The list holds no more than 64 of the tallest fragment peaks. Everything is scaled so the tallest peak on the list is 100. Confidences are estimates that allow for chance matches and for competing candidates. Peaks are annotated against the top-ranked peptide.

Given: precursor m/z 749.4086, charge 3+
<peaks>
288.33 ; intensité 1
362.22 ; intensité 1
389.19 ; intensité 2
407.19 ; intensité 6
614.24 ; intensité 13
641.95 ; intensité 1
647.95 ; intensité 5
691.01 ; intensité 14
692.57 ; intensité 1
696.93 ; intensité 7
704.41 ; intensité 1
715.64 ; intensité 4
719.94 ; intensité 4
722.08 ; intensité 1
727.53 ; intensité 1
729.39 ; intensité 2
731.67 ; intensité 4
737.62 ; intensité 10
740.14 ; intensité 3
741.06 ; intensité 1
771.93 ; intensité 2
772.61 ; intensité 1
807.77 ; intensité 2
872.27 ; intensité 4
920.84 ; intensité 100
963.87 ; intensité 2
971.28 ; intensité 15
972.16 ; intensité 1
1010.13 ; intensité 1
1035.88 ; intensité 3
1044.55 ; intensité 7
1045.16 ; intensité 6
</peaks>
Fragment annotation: 715.64: y13++, 807.77: y15++ +AL, 872.27: y16++ +E, 920.84: y17++ +P, 971.28: y18++ +T, 647.95: y18+++, 1044.55: y19++ +F, 696.93: y19+++, 407.19: b4+, 691.01: y19-H2O+++, 389.19: b4-H2O+, 614.24: y17+++ or b12-H2O++
Peptide: ASFTPEALAENIVALMEALKK
Probability correct: 90%
Other candidates: none found
Modified residues: none
Formula: C101H168N24O31S
Calculated monoisotopic mass: 2245.2028 Da
Intensity explained: 79%
Bonds covered: 6 of 20
Precursor neutral mass: 2245.204 Da

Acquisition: Species listed for the study: Bathymodiolus thermophilus and Bathymodiolus azoricus. The sample: material: gill tissue. The protease used was trypsin. Expect fragment mass errors of up to 0.5 m/z.